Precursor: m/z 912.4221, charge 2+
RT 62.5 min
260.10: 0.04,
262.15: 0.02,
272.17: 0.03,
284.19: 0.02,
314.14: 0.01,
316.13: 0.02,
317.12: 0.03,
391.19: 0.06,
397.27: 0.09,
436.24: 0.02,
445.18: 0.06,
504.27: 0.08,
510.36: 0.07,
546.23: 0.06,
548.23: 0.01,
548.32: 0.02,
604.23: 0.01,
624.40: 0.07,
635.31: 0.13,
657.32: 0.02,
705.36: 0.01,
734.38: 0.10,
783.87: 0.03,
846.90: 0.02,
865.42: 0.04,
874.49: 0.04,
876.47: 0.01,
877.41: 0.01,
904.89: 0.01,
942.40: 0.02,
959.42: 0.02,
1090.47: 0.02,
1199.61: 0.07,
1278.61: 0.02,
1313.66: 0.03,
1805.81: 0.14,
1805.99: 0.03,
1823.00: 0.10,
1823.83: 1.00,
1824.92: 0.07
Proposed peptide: MQGQTGENLMVMLESR 99%
Calculated monoisotopic mass: 1822.8376 Da
Error: -4.3 ppm
Bond coverage: 11 of 15
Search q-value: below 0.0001
Order taken from the database: G6-L9, S15-R16
Identified fragments:
260.10: 0.04 (b2),
262.15: 0.02 (y2),
272.17: 0.03 (unassigned),
284.19: 0.02 (unassigned),
314.14: 0.01 (unassigned),
316.13: 0.02 (unassigned),
317.12: 0.03 (b3),
391.19: 0.06 (y3),
397.27: 0.09 (unassigned),
436.24: 0.02 (unassigned),
445.18: 0.06 (b4),
504.27: 0.08 (y4),
510.36: 0.07 (unassigned),
546.23: 0.06 (b5),
548.23: 0.01 (unassigned),
548.32: 0.02 (unassigned),
604.23: 0.01 (unassigned),
624.40: 0.07 (unassigned),
635.31: 0.13 (y5),
657.32: 0.02 (unassigned),
705.36: 0.01 (unassigned),
734.38: 0.10 (y6),
783.87: 0.03 (unassigned),
846.90: 0.02 (y15++),
865.42: 0.04 (y7),
874.49: 0.04 (unassigned),
876.47: 0.01 (unassigned),
877.41: 0.01 (unassigned),
904.89: 0.01 (unassigned),
942.40: 0.02 (b9-NH3),
959.42: 0.02 (b9),
1090.47: 0.02 (b10),
1199.61: 0.07 (unassigned),
1278.61: 0.02 (y11),
1313.66: 0.03 (unassigned),
1805.81: 0.14 (unassigned),
1805.99: 0.03 (unassigned),
1823.00: 0.10 (unassigned),
1823.83: 1.00 (precursor),
1824.92: 0.07 (unassigned)
Likely interfering peptide: AIVIINPNNPTGALYPR (2+, m/z 912.01): y2 272.17, b4 397.27, b5 510.36, b6 624.40, y11 1199.61

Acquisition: enzyme=trypsin.